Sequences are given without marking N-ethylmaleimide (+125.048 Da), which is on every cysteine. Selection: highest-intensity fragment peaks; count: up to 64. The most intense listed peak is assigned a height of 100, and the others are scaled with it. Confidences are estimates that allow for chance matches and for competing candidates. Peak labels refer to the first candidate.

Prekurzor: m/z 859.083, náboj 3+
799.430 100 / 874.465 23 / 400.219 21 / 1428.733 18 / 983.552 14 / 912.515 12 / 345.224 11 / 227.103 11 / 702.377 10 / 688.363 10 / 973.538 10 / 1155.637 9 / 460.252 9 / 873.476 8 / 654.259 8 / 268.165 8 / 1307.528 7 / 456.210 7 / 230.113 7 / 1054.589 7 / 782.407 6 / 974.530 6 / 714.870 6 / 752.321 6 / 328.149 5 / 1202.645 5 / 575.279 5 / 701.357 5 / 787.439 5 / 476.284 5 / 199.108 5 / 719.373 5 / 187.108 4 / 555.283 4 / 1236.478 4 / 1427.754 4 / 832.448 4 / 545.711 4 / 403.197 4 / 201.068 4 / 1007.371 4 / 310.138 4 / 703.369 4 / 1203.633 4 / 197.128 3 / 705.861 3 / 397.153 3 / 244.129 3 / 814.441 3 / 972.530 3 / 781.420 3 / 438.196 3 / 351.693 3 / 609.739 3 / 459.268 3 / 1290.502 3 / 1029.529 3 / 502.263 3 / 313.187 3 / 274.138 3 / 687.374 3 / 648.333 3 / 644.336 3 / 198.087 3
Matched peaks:
* 187.108 = b(2)+
* 199.108 = int. PE-CO
* 227.103 = int. PE
* 230.113 = int. TQ
* 244.129 = int. TAA
* 313.187 = int. QAL
* 351.693 = y(6)++
* 397.153 = b(3)-H2O+
* 400.219 = y(7)++
* 476.284 = y(4)+
* 702.377 = y(6)+
* 781.420 = y(7)-H2O+
* 782.407 = y(7)-NH3+
* 799.430 = y(7)+
* 912.515 = y(8)+
* 983.552 = y(9)+
* 1007.371 = b(8)+
* 1054.589 = y(10)+
* 1155.637 = y(11)+
* 1236.478 = b(10)+
* 1290.502 = b(11)-NH3+
* 1307.528 = b(11)+
Rank 1: VSCSDNEFTQALTAAIPPESLTR, 99%
PTMs: only the fixed ones | Formula: C110H175N29O40S | Calculated mass: 2574.2272 Da | Intensity explained: 51% | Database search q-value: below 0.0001 | Protein's organism: Rattus norvegicus | Measured neutral mass: 2574.227 Da

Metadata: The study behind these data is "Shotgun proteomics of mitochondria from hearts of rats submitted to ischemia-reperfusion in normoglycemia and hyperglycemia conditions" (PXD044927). The sample was prepared from Rattus norvegicus. Sample conditions: material: cardiac mitochondria; treatment: ex vivo ischemia-reperfusion; medium: hyperglycemic Krebs-Henseleit buffer. The proteins had been digested by trypsin. The spectra were recorded on Q Exactive HF.